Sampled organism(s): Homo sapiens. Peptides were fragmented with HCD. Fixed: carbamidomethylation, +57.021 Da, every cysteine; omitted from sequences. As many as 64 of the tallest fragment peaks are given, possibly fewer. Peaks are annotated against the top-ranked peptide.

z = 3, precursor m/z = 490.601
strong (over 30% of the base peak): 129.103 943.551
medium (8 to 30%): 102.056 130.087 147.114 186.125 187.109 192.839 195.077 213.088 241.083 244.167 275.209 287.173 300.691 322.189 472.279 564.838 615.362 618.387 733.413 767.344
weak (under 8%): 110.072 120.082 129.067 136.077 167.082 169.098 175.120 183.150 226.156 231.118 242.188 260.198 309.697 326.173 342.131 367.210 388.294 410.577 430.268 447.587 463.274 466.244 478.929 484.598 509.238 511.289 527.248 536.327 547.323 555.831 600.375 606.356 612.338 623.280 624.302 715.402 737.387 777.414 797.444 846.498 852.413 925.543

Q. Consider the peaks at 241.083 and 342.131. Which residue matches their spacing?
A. The peaks are 101.048 apart, matching threonine (T) with residue mass 101.048.

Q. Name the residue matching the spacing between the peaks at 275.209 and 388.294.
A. The spacing of 113.085 matches leucine or isoleucine (L/I), whose residue mass is 113.084.

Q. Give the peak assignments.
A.
102.056: immonium E
129.103: y1-H2O
130.087: y1-NH3
147.114: y1
186.125: internal-GK
213.088: a2
226.156: internal-KP
241.083: b2
242.188: internal-LK
275.209: y2
287.173: internal-TGK
300.691: y5-H2O^2
309.697: y5^2
326.173: internal-PLD
342.131: b3
367.210: y6^2
388.294: y3
410.577: y11^3
463.274: y8-H2O^2
472.279: y8^2
484.598: precursor-H2O^3
509.238: b5-H2O
527.248: b5
536.327: y9^2
555.831: y10-H2O^2
564.838: y10^2
600.375: y5-H2O
606.356: y11-H2O^2
615.362: y11^2
618.387: y5
624.302: b6
715.402: y6-H2O
733.413: y6
737.387: b7
846.498: y7
852.413: b8
925.543: y8-H2O
943.551: y8

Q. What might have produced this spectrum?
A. (pyro)-QETGKPLDETLKK 99%